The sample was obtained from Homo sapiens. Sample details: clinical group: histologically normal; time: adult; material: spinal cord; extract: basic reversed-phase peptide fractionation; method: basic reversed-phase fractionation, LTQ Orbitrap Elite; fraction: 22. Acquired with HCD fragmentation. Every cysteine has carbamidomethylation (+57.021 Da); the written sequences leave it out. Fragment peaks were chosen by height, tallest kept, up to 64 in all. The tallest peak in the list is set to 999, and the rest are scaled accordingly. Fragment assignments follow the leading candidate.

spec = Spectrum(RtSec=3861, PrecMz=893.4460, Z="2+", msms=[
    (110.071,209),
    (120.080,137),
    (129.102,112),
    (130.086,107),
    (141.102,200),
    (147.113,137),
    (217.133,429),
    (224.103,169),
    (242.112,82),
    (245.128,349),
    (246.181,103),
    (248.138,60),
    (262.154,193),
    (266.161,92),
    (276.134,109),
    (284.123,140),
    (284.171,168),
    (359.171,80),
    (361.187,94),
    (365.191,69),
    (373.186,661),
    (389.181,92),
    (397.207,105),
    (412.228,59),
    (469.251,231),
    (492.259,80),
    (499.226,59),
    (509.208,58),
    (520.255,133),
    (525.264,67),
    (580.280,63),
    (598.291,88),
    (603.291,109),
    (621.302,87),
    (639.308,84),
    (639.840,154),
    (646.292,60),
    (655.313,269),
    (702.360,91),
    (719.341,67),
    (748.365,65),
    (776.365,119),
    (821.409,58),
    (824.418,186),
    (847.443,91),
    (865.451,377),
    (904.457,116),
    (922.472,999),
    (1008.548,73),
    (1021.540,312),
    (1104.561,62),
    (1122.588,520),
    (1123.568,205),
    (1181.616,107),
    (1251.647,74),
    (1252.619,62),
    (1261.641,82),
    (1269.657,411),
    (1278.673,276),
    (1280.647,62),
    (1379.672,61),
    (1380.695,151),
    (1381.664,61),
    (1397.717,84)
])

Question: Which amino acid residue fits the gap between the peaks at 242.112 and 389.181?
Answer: They sit 147.069 apart, and that matches phenylalanine (F) (residue mass 147.068).

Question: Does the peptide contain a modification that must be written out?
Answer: The answer is no.

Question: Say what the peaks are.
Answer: [(110.071, "imm H"), (120.080, "imm F"), (129.102, "y1-18"), (130.086, "y1-17"), (147.113, "y1"), (217.133, "internal PF-28"), (224.103, "b3-18"), (242.112, "b3"), (245.128, "internal PF"), (248.138, "internal FQ-28"), (266.161, "y2-18"), (276.134, "internal FQ"), (284.171, "y2"), (361.187, "a4"), (373.186, "internal PFQ"), (389.181, "b4"), (397.207, "internal PLGE"), (412.228, "y4"), (469.251, "y5"), (499.226, "b5-18"), (520.255, "internal PFQF"), (580.280, "y6-18"), (598.291, "y6"), (621.302, "internal PFQFT"), (646.292, "b6-18"), (655.313, "y7"), (847.443, "y9-18"), (865.451, "y9"), (904.457, "y10-18"), (922.472, "y10"), (1021.540, "y11"), (1122.588, "y12"), (1251.647, "y13-18"), (1252.619, "y13-17"), (1269.657, "y13"), (1380.695, "y14-17"), (1397.717, "y14")]

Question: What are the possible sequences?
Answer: GSPFQFTVGPLGEGGAHK [firm, 99%]

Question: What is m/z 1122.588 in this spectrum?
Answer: For m/z 1122.588, the assignment is y12: the last 12 residues (TVGPLGEGGAHK), charge 1+.